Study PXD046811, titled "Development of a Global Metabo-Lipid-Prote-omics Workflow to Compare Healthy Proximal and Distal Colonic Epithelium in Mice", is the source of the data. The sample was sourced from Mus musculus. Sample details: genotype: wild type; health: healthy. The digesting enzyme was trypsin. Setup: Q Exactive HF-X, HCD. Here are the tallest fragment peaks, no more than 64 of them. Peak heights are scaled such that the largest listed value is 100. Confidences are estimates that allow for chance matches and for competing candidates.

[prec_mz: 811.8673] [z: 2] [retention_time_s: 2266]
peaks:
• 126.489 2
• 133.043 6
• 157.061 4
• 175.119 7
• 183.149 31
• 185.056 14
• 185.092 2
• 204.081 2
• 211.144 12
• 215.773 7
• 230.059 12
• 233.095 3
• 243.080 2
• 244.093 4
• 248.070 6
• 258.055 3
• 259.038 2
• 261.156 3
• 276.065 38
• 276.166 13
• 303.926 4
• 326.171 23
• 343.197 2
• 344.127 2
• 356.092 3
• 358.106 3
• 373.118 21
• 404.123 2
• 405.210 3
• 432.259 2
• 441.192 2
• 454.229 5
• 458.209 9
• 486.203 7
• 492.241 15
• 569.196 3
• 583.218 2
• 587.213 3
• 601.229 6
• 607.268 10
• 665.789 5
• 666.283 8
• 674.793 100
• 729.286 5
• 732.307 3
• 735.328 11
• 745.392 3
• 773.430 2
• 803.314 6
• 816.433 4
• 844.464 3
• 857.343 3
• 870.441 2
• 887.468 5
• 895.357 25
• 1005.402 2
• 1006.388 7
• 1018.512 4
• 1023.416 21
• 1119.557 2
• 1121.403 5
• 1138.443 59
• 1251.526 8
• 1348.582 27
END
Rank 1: EMDQTMAANAQK(carb)NK - 35%; EMDQTMAANAQKNK(carb) - 5%
Localization is not certain.
Measured neutral mass: 1621.720 Da
Matched peaks (best match):
a2	233.095
b2-H2O	243.080
y2	261.156
b3-H2O	358.106
y3	432.259
b5-H2O	587.213
y6	745.392
y7	816.433
y8-NH3	870.441
y8	887.468
y9	1018.512
y10	1119.557